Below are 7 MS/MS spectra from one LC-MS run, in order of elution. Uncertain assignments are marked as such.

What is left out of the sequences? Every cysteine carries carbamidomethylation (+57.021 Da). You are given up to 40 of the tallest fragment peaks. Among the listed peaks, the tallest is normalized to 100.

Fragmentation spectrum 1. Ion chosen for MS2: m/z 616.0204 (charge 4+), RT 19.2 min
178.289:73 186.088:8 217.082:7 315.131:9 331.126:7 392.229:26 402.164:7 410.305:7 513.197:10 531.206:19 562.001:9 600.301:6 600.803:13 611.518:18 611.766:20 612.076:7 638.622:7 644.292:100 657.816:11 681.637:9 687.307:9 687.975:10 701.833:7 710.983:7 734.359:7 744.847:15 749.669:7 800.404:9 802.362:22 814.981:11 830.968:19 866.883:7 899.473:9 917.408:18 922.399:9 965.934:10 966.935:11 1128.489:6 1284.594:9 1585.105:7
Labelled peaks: 800.404 = y7; 899.473 = y8; 600.301 = y10²⁺; 657.816 = y11²⁺; 744.847 = y13²⁺; 802.362 = y14²⁺; 866.883 = y15²⁺; 917.408 = y16²⁺; 965.934 = y17²⁺; 644.292 = y17³⁺; 687.307 = y18³⁺; 710.983 = y19³⁺; 562.001 = y20⁴⁺; 217.082 = b2; 331.126 = b3; 402.164 = b4; 531.206 = b5; 513.197 = b5-H2O; 611.518 = precursor-H2O⁴⁺; 611.766 = precursor-NH3⁴⁺; 186.088 = int NA; 315.131 = int NAE
Assignment: TDNAEPTEDSSDYHVTTSQHAR
Estimated probability: 99%
Species: Escherichia coli
Cleavage: one end was not made by the enzyme

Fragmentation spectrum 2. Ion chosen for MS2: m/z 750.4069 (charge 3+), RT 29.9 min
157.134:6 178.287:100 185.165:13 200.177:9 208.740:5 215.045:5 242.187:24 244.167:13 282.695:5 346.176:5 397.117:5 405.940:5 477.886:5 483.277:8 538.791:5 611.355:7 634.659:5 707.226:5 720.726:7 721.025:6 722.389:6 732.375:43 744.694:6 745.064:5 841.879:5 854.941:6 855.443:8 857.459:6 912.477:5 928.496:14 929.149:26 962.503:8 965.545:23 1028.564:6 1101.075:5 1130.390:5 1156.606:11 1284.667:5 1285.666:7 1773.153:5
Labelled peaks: 244.167 = y2; 611.355 = y6; 965.545 = y9; 483.277 = y9²⁺; 854.941 = y17²⁺; 857.459 = b9; 928.496 = b10; 1156.606 = b12; 1284.667 = b13; 538.791 = y10-NH3²⁺; 855.443 = y17²⁺ 13C; 1285.666 = b13 13C
Assignment: KGEILGGMAAVEQPEKPAAQPK
Estimated probability: 90%
Species: Escherichia coli
Cleavage: one end was not made by the enzyme

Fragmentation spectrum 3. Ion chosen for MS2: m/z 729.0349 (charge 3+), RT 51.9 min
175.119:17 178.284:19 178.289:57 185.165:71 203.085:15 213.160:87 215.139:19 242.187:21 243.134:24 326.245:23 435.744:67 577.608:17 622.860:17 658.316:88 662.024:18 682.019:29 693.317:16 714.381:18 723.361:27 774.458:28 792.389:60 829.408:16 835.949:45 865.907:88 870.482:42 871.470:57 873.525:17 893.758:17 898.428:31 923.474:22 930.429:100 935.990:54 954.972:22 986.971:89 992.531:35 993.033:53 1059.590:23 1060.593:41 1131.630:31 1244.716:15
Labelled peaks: 175.119 = y1; 870.482 = y7; 435.744 = y7²⁺; 792.389 = y14²⁺; 865.907 = y15²⁺; 930.429 = y16²⁺; 986.971 = y17²⁺; 658.316 = y17³⁺; 213.160 = b2; 326.245 = b3; 898.428 = y16-CH4SO²⁺; 954.972 = y17-CH4SO²⁺; 185.165 = a2; 723.361 = precursor-NH3³⁺; 215.139 = int TI; 243.134 = int IE
Assignment: LVIEM[Oxidation]ETN[Ammonia-loss]GTIDPEEAIRR
Estimated probability: 35%
Other possibilities: other, 65%

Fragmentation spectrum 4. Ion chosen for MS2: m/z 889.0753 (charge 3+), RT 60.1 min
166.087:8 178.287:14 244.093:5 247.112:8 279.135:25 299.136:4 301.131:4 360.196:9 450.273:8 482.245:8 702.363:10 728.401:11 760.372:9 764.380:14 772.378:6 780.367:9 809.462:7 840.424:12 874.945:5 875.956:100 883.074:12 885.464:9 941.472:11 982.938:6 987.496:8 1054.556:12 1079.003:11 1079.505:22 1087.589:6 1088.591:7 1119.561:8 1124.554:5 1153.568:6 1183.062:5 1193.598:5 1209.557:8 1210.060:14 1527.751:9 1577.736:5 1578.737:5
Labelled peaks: nothing assigned
Assignment: no reliable match

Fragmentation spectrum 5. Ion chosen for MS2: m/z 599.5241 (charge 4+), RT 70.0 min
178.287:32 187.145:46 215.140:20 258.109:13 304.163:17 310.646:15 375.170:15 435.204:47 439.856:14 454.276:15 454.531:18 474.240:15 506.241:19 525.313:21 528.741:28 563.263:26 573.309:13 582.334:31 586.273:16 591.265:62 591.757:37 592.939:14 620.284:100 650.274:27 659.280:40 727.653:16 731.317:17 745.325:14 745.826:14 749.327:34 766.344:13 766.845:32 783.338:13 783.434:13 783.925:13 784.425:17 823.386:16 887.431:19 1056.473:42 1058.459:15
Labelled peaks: nothing assigned
Assignment: unknown

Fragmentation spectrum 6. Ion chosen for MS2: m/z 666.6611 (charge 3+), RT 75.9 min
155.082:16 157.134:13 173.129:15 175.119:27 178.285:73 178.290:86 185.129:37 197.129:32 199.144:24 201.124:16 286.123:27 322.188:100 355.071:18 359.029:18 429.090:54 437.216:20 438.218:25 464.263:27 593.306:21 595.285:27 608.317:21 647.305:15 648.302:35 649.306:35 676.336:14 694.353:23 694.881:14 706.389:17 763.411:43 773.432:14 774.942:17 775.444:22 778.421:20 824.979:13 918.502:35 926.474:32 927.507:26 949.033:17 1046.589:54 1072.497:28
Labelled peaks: 175.119 = y1; 322.188 = y2; 464.263 = y4; 593.306 = y5; 706.389 = y6; 763.411 = y7; 926.474 = y8; 676.336 = y12²⁺; 647.305 = b5; 1072.497 = b9
Assignment: FIE[Methyl]QDPE[Methyl]GQYGLEAAFR
Estimated probability: 60%
Other possibilities: FIEQD[Methyl]PE[Methyl]GQYGLEAAFR, 25%; other, 15%
Too few site-determining ions to place the modification firmly.
Species: Escherichia coli

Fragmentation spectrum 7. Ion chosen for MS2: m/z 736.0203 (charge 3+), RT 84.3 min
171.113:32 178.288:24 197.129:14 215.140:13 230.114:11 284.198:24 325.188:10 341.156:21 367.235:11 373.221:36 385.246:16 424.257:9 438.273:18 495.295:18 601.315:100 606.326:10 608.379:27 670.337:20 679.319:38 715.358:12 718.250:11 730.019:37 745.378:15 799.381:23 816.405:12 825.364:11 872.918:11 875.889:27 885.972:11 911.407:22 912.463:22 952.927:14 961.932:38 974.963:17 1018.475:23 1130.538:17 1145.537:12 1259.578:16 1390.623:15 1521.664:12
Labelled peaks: nothing assigned
Assignment: none found

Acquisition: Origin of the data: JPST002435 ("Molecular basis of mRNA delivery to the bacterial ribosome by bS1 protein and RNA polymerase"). The sample derives from Escherichia coli. Digestion was done with trypsin. The mass spectrometer used was Orbitrap Fusion Lumos, with HCD as the fragmentation method.